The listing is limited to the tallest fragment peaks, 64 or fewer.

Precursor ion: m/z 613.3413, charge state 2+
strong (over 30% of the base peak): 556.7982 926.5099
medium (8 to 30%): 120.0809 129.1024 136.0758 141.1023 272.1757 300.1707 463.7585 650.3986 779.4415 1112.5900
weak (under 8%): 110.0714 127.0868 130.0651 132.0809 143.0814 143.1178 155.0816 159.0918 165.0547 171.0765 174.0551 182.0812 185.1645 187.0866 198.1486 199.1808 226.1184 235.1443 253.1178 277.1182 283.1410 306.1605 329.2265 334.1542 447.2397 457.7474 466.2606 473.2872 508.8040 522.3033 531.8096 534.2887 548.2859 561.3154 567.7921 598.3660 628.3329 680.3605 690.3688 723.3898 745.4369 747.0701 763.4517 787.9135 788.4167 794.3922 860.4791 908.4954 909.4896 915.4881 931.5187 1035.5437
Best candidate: IWFEKRLAY (prob. 99%)
Chemical formula: C61H88N14O13
Theoretical neutral mass: 1224.6655 Da
Mass error: +2.1 ppm
Backbone bonds with an ion: 8 of 8
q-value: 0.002
Organism: Homo sapiens
Fragment assignments: 182.08 [y1] | 253.12 [y2] | 522.30 [y4] | 650.40 [y5] | 779.44 [y6] | 926.51 [y7] | 463.76 [y7²⁺] | 1112.59 [y8] | 556.80 [y8²⁺] | 300.17 [b2] | 447.24 [b3] | 860.48 [b6] | 908.50 [y7-H2O] | 909.49 [y7-NH3] | 548.29 [y8-NH3²⁺] | 272.18 [a2] | 277.12 [internal-FE] | 306.16 [internal-WF-CO] | 334.15 [internal-WF] | 561.32 [internal-FEKR] | 120.08 [Imm-F] | 136.08 [Imm-Y] | 159.09 [Imm-W]

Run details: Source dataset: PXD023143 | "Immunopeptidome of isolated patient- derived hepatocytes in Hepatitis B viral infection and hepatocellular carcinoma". Origin (species): Homo sapiens. Recorded for this sample: extract: HLA-I bound peptides (immunoprecipitation). Prep note: protease digestion skipped. Run on Orbitrap Fusion Lumos, fragmented with HCD.